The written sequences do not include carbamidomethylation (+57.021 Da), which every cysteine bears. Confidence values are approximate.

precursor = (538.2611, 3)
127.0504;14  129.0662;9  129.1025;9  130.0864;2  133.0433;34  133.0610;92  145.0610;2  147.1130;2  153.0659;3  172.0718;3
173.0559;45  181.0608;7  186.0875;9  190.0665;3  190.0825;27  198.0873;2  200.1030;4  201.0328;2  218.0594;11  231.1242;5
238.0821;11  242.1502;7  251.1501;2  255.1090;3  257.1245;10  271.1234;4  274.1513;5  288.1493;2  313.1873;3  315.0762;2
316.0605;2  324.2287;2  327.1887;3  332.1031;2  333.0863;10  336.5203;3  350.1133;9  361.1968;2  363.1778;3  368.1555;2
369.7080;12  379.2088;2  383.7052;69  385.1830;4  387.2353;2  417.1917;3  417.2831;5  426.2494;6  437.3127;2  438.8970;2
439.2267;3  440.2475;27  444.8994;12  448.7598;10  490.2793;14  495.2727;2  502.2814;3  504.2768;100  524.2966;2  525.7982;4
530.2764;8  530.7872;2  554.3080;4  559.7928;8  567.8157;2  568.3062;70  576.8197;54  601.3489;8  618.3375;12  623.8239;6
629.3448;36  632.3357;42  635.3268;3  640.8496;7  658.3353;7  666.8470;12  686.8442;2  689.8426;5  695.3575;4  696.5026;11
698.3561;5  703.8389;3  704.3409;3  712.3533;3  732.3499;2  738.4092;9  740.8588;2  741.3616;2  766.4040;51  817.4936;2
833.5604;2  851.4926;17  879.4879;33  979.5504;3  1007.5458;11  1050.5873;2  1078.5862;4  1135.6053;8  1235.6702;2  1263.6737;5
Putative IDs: {"MREIVHIQAGQCGN": "possible, 50%", "MREIVHLQAGQCGN": "possible, 50%"}
Mass alone cannot separate the I and L versions.
Precursor neutral mass: 1611.761 Da
What each peak is (best match):
AG internal: 129.0662
immonium C(cam): 133.0433
y1: 133.0610
y2-H2O: 172.0718
y2-NH3: 173.0559
GQ internal: 186.0875
CG-CO internal: 190.0665
y2: 190.0825
QA internal: 200.1030
CG internal: 218.0594
IQ internal: 242.1502
HI internal: 251.1501
QAG internal: 257.1245
b2-NH3: 271.1234
b2: 288.1493
IQA internal: 313.1873
y3-H2O: 332.1031
y3-NH3: 333.0863
y3: 350.1133
HIQ internal: 379.2088
b6^2+: 383.7052
QAGQ internal: 385.1830
b3: 417.1917
b7^2+: 440.2475
b8-H2O^2+: 495.2727
a4: 502.2814
b8^2+: 504.2768
b4: 530.2764
b9-H2O^2+: 530.7872
b10-NH3^2+: 559.7928
b10^2+: 568.3062
a5: 601.3489
b11-NH3^2+: 623.8239
b5: 629.3448
b11^2+: 632.3357
b12-NH3^2+: 703.8389
b12-NH3^2+ isotope: 704.3409
b12^2+: 712.3533
b13-NH3^2+: 732.3499
a6: 738.4092
b13^2+: 740.8588
y13^2+: 741.3616
b6: 766.4040
a7: 851.4926
b7: 879.4879
a8: 979.5504
b8: 1007.5458
a9: 1050.5873
b9: 1078.5862
b10: 1135.6053
a11: 1235.6702
b11: 1263.6737

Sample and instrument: Digestion protease: Asp-N. MS/MS on Orbitrap Exploris 480, fragmentation by HCD.